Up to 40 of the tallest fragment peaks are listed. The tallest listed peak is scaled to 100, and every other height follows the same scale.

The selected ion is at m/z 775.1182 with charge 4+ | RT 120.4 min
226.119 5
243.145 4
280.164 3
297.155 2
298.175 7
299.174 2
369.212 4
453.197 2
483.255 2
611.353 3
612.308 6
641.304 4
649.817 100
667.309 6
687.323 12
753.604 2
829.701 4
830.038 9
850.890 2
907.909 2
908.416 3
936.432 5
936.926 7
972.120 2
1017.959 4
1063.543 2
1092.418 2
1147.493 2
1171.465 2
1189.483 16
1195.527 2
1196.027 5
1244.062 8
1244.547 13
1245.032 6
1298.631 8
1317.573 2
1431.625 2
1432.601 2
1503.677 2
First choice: SPLANKPPEEYGNTWDPRSGVDWYYR
Est. probability: 0.90
Next best: n/a
Mods: none
Molecular formula: C141H197N37O43
Monoisotopic mass: 3096.4366 Da
Precursor error: +2.3 ppm
Explained intensity: 76%
Bond coverage: 11 of 25
Neutral mass: 3096.444 Da
Stretches of unproven order: S1-L3, P8-E10, T14-D16, P17-D22, W23-R26
Assignments:
ion	m/z
int(NK)	243.145
b3-H2O	280.164
b3	298.175
b4	369.212
int(PPEE)	453.197
b5	483.255
b6	611.353
int(PRSGVD)	612.308
y10-NH3++	641.304
y10++	649.817
y4	687.323
y20+++	829.701
y20+++ isotope	830.038
y13++	850.890
y14++	907.909
y14++ isotope	908.416
y15++	936.432
y15++ isotope	936.926
y16++	1017.959
b10	1063.543
y19++	1195.527
y19++ isotope	1196.027
y20++	1244.062
y10	1298.631

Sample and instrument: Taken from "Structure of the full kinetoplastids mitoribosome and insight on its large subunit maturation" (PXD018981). Species in the dataset: Leishmania tarentolae and Trypanosoma cruzi cruzi. Enzyme: trypsin. The experiment used Q Exactive as its mass spectrometer.